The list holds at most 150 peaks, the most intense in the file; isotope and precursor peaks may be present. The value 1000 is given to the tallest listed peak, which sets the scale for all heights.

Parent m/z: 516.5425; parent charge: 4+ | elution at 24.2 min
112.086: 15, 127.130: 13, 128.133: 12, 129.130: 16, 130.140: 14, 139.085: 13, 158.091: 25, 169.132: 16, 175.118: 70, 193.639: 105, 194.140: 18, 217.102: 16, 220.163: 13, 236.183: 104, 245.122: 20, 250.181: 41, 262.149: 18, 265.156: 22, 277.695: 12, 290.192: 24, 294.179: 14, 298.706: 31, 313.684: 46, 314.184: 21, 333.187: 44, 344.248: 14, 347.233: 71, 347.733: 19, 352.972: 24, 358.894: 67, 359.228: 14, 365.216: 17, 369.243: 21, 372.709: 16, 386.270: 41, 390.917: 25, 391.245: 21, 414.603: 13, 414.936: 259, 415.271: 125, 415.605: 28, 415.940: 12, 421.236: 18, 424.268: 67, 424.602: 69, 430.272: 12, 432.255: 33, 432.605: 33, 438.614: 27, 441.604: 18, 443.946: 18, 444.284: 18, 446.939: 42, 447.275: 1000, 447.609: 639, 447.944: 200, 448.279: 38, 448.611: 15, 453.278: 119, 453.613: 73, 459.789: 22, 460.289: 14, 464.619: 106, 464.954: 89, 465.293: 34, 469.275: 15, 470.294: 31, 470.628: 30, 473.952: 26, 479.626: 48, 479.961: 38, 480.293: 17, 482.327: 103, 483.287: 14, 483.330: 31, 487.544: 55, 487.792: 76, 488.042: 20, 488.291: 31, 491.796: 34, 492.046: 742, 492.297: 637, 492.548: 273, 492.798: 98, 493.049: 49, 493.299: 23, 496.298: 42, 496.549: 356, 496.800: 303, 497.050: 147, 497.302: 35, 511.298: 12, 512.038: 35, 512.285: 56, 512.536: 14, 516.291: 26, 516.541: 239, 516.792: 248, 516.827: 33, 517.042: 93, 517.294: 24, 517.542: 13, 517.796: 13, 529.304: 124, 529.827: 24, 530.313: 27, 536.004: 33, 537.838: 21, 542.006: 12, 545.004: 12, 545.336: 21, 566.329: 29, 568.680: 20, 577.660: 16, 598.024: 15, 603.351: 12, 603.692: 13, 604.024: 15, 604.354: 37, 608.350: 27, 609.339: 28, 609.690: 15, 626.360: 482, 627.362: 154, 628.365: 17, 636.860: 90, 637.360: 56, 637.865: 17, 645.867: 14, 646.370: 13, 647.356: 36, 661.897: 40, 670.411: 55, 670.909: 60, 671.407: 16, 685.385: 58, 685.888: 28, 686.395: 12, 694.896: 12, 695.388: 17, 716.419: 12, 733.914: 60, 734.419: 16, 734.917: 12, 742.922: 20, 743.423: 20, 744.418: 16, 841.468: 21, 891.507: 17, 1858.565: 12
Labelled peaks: 492.046 p-H3PO4 4+, 492.297 p-H3PO4 4+ M+1, 626.360 y6, 492.548 p-H3PO4 4+ M+2, 516.792 p 4+ M+1, 516.541 p 4+, 627.362 y6 M+1, 529.304 y5, 193.639 b1 2+, 482.327 b2-NH3, 492.798 p-H3PO4 4+ M+3, 517.042 p 4+ M+2, 636.860 y12-H3PO4 2+, 347.233 b4 2+, 175.118 y1, 424.602 b9 3+ M+1, 424.268 b9 3+, 358.894 b7 3+, 733.914 y14-H3PO4 2+, 670.909 b10-H3PO4 2+ M+1, 685.385 y13-H3PO4 2+, 637.360 y12-H3PO4 2+ M+1, 512.285 b11 3+, 670.411 b10-H3PO4 2+, 313.684 y6 2+, 333.187 y3, 386.270 b1, 250.181 b2 2+, 512.038 p-H2O 4+, 432.255 y4, 483.330 b2-NH3 M+1, 298.706 b3 2+, 685.888 y13-H3PO4 2+ M+1, 609.339 y6-NH3, 608.350 y6-H2O, 158.091 y1-NH3, 290.192 b3-NH3 2+, 517.294 p 4+ M+3, 265.156 y5 2+, 459.789 b6 2+, 537.838 b7 2+, 391.245 b8 3+, 314.184 y6 2+ M+1, 245.122 y2-NH3, 347.733 b4 2+ M+1, 262.149 y2, 194.140 b1 2+ M+1, 891.507 y9-H3PO4, 365.216 PPVA internal, 628.365 y6 M+2, 695.388 y7-H3PO4, 637.865 y12-H3PO4 2+ M+2, 577.660 b13 3+, 129.130 tag reporter, 671.407 b10-H3PO4 2+ M+2, 734.419 y14-H3PO4 2+ M+1, 112.086 imm. R-NH3, 294.179 PPV internal, 460.289 b6 2+ M+1, 130.140 tag reporter, 359.228 b7 3+ M+1, 127.130 tag reporter, 686.395 y13-H3PO4 2+ M+2, 734.917 y14-H3PO4 2+ M+2, 511.298 y5-H2O, 128.133 tag reporter
Putative IDs:
* (+229.16)-RLPPPQRPVS(+79.97)PPVASR, secure, 99%
Modifications: a TMT 6/10/11-plex tag on the N-terminus and phosphorylation on S10
Formula: C86[13C]4H153N27[15N]O25P
Theoretical neutral mass: 2062.1404 Da
Explained intensity: 49%
Backbone bonds with an ion: 14 of 15
Protein: RNA-binding protein 14 (zgc:77262, Q6P0G2)
Observed mass: 2062.141 Da
Order not fixed by the main ion series: P5-Q6

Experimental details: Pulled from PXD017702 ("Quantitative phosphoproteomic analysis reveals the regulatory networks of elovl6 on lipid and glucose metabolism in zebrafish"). The sample analysed here came from Danio rerio. Recorded for this sample: material: liver; extract: IMAC phosphopeptide enrichment; tmt mix: wild type and elovl6 knockout livers. Enzyme: trypsin. Instrument: Q Exactive Plus, HCD.